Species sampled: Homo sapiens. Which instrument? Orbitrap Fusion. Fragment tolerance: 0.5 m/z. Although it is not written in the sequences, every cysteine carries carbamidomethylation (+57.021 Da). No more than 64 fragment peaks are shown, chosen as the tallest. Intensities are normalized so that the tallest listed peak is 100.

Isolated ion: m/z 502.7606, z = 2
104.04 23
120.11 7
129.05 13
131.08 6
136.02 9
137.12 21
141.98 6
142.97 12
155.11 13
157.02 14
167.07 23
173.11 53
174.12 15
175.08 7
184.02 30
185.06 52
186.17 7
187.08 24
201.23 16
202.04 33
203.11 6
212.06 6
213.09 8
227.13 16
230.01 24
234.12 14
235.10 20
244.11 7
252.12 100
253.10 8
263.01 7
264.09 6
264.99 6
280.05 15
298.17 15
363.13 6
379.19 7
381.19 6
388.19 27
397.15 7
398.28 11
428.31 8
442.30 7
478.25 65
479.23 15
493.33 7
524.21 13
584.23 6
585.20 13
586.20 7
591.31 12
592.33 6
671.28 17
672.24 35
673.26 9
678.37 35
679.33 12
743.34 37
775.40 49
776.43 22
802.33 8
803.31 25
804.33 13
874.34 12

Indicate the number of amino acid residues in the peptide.
9 amino acid residues.

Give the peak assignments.
y1-H2O = 137.12, y1 = 155.11, a2 = 202.04, b2-H2O = 212.06, b2-NH3 = 213.09, b2 = 230.01, y2-H2O = 234.12, y2-NH3 = 235.10, y2 = 252.12, y3-H2O = 363.13, y7-H2O^2 = 379.19, y3 = 381.19, y7^2 = 388.19, b4-NH3 = 397.15, y4 = 478.25, y4 isotope = 479.23, y5 = 591.31, y5 isotope = 592.33, y6 = 678.37, y6 isotope = 679.33, y7 = 775.40, y7 isotope = 776.43

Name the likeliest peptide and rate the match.
NDPSLPEPK(+8)
Confidence in the match: firm, 99%